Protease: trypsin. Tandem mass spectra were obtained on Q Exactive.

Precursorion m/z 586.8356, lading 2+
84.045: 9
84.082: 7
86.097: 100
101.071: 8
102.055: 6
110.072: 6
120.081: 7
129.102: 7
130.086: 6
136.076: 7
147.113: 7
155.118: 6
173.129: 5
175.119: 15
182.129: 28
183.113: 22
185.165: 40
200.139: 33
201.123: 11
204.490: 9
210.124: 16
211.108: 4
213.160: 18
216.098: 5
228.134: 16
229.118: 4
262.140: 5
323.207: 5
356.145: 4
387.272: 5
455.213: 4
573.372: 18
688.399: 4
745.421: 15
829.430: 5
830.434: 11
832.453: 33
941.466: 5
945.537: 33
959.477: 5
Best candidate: QVLSGDSVVIR [very high, 99%]
Mods: none; Chemical formula: C50H89N15O17; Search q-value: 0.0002; Measured neutral mass: 1171.657 Da
Peak assignments: 175.119 [y1] | 387.272 [y3] | 573.372 [y5] | 688.399 [y6] | 745.421 [y7] | 832.453 [y8] | 945.537 [y9] | 228.134 [b2] | 210.124 [b2-H2O] | 211.108 [b2-NH3] | 323.207 [b3-H2O] | 101.071 [a1] | 200.139 [a2] | 173.129 [int LS-CO] | 183.113 [int LS-H2O] | 185.165 [int VL-CO] | 201.123 [int LS] | 213.160 [int VL] | 84.045 [imm(Q-NH3)] | 86.097 [imm(L/I)]